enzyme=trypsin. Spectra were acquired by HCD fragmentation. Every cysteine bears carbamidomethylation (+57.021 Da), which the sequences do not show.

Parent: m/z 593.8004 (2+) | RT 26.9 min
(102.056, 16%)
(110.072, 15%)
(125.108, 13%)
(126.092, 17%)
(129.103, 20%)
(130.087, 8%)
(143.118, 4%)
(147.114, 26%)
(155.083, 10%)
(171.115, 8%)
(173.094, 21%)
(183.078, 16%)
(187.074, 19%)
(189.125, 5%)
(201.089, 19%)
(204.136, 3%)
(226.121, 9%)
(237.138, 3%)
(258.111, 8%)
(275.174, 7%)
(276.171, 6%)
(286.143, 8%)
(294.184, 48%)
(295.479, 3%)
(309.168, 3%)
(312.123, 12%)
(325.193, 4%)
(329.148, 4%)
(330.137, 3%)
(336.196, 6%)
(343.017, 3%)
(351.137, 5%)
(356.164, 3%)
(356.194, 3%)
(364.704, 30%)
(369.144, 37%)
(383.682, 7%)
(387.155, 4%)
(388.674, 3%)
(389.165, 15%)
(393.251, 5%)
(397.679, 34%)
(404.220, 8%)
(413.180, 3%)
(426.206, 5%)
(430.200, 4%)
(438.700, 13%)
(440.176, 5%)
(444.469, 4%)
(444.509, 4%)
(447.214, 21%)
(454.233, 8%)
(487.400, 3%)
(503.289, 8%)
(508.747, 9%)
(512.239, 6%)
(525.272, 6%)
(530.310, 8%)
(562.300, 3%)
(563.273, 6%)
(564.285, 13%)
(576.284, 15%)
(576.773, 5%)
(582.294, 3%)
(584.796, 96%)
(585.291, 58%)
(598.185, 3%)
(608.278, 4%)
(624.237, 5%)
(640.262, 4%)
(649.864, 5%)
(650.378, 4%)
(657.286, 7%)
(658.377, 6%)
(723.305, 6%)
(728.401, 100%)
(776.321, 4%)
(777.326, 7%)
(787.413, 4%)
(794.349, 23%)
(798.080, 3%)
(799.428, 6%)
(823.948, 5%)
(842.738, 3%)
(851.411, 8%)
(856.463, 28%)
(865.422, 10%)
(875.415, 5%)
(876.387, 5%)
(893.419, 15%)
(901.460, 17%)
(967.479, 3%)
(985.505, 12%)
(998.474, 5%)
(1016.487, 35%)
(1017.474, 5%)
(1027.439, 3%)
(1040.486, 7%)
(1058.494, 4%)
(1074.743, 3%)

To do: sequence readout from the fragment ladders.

The precursor m/z of 593.8004 at charge 2+ translates to a neutral mass of 1185.586 Da.

y series, read from the C-terminus, beginning at water plus a proton (19.018):
y1 147.114: +128.096 = K
y2 294.184: +147.070 = F
y3 393.251: +99.067 = V
y4 530.310: +137.059 = H
y5 658.377: +128.067 = Q
y6 787.413: +129.036 = E
y7 901.460: +114.047 = N
y8 1016.487: +115.027 = D
MH+ minus the last y ion: 170.11 = a gap (could be A + V, or G + L/I, in either order)

b series, read from the N-terminus, beginning at a proton (1.007):
b 171.115: +170.108 = a gap (could be A + V, or G + L/I, in either order)
b 286.143: +115.028 = D
b 657.286: +371.143 = an unassigned stretch
b 794.349: +137.063 = H
b 893.419: +99.070 = V
b 1040.486: +147.067 = F
Last b ion to MH+ minus water: 128.10 = K

That gives [170.108 Da]DNEQHVFK; these steps do not settle the rest.

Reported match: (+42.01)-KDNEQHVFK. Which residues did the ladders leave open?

(+42.01)-K accounts for the 170.108 gap (calc. 170.106).
The whole peptide comes to 1185.578 Da, against 1185.586 measured.

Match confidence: 99%
Peak identities: y(1) (147.114) | y(2) (294.184) | y(3) (393.251) | y(4) (530.310) | y(5) (658.377) | y(6) (787.413) | y(7) (901.460) | y(8) (1016.487) | y(8)++ (508.747) | b(1) (171.115) | b(2) (286.143) | b(5) (657.286) | b(5)++ (329.148) | b(6) (794.349) | b(6)++ (397.679) | b(7) (893.419) | b(7)++ (447.214) | b(8) (1040.486) | y(1)-H2O (129.103) | y(1)-NH3 (130.087) | y(2)-H2O (276.171) | y(8)-H2O (998.474) | b(5)-NH3 (640.262) | b(6)-NH3 (777.326) | b(6)-H2O++ (388.674) | b(6)-NH3++ (389.165) | b(7)-H2O (875.415) | b(7)-NH3 (876.387) | b(7)-NH3++ (438.700) | b(8)-NH3++ (512.239) | a(1) (143.118) | a(7) (865.422) | prec-H2O++ (584.796) | prec-NH3++ (585.291) | HV internal (237.138) | EQ internal (258.111) | E immonium (102.056) | H immonium (110.072)